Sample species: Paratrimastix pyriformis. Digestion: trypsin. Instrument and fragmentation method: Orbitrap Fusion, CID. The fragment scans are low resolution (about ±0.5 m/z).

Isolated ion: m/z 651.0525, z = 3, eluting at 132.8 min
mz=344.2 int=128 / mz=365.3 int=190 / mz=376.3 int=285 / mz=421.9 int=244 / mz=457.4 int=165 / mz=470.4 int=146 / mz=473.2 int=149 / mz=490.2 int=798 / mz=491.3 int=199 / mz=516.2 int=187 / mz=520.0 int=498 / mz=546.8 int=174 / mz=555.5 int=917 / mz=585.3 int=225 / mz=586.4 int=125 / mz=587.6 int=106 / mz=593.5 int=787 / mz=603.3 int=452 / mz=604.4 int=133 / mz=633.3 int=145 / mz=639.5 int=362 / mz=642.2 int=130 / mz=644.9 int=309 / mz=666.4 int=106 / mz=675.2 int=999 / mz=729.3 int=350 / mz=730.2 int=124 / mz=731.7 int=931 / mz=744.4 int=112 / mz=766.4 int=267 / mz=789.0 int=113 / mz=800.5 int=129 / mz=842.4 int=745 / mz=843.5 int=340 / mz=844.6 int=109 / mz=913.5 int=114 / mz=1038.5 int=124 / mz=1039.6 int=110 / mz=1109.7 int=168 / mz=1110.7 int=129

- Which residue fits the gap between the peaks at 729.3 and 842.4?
  Measured gap 113.1 versus residue mass 113.1: a match to leucine or isoleucine (L/I).

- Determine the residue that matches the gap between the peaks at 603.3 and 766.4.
  The gap amounts to 163.1; the matching residue is tyrosine (Y) at residue mass 163.1.

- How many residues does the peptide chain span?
  14 residues long.

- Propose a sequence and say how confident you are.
  (+229.16)-SGNIGALPVFYLNK(+229.16)
How sure: confident, 99%

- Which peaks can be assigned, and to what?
  365.3: b6²⁺ | 376.3: y1 | 421.9: b7²⁺ | 457.4: y5²⁺ | 470.4: b8²⁺ | 473.2: y2-NH3 | 490.2: y2 | 491.3: y2+i | 520.0: b9²⁺ | 555.5: y7²⁺ | 585.3: y3-H2O | 593.5: b10²⁺ | 603.3: y3 | 604.4: y3+i | 675.2: b11²⁺ | 729.3: b6 | 730.2: b6+i | 731.7: b12²⁺ | 766.4: y4 | 842.4: b7 | 843.5: b7+i | 913.5: y5 | 1038.5: b9 | 1109.7: y7 | 1110.7: y7+i